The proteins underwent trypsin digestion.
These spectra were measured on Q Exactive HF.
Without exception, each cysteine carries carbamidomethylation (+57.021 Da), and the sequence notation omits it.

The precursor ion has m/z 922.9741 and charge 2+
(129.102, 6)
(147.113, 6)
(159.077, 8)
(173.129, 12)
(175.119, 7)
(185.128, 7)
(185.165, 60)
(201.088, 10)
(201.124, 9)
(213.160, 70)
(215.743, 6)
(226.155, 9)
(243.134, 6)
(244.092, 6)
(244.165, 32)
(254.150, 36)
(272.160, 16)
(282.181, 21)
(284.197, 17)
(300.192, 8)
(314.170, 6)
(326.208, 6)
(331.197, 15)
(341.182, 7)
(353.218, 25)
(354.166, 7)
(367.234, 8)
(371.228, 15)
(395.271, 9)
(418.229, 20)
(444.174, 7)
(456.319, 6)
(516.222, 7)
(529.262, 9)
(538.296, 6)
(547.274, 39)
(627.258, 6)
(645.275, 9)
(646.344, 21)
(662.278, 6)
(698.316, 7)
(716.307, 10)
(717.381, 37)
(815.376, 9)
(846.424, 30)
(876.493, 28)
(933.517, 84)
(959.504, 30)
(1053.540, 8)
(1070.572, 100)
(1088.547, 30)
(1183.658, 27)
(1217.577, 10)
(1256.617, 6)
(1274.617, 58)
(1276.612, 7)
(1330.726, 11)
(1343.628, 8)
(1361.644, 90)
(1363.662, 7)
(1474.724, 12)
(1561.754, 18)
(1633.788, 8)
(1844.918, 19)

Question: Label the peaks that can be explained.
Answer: 175.119 (y1) | 201.088 (b2) | 444.174 (b4) | 538.296 (y4) | 662.278 (b6) | 876.493 (y7) | 933.517 (y8) | 1053.540 (y9-17) | 1070.572 (y9) | 1183.658 (y10) | 1330.726 (y11) | 1844.918 (p)

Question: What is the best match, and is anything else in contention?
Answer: AEQDAFIHGPQLSYLR
Chance of being right: 90%

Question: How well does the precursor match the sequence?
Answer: The theoretical value, m/z 922.9681, yields a relative error of +6.5 ppm.

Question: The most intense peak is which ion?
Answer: Ion y9 is the peak at m/z 1070.572: the last 9 residues (HGPQLSYLR), charge 1+.

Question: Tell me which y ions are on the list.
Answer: y1, y4, y7, y8, y9, y10 and y11.